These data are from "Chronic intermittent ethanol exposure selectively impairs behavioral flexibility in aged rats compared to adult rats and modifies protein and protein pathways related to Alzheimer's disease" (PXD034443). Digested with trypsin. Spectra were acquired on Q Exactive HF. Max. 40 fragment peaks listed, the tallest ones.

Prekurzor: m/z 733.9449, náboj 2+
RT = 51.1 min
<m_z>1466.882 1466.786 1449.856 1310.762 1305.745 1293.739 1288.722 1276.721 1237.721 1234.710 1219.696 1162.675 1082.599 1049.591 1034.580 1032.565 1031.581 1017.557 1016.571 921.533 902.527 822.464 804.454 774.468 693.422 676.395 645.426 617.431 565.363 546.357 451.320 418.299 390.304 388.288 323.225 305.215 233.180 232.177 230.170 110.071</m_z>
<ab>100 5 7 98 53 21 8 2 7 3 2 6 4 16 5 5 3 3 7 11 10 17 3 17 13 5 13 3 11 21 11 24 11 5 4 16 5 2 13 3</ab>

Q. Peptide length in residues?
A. A total of 7 residues.

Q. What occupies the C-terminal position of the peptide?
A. Lysine, written K.

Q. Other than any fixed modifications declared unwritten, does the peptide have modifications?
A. Yes, report a TMTpro tag on the N-terminus and a TMTpro tag on K7.

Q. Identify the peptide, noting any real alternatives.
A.
1) (+304.21)-IQVEQNK(+304.21) | high

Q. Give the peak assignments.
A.
- y1, 451.320
- y2, 565.363
- y3, 693.422
- y4, 822.464
- y5, 921.533
- y6, 1049.591
- b1, 418.299
- b2, 546.357
- b3, 645.426
- b4, 774.468
- b5, 902.527
- b6, 1016.571
- y3-17, 676.395
- y4-18, 804.454
- y6-18, 1031.581
- y6-17, 1032.565
- a1, 390.304
- a3, 617.431
- precursor, 1466.882
- whole tag, 305.215

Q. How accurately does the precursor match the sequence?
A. The computed m/z is 733.9448; the error is therefore +0.2 ppm.

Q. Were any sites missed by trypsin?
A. No site was missed.

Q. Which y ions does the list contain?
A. y1, y2, y3, y4, y5 and y6.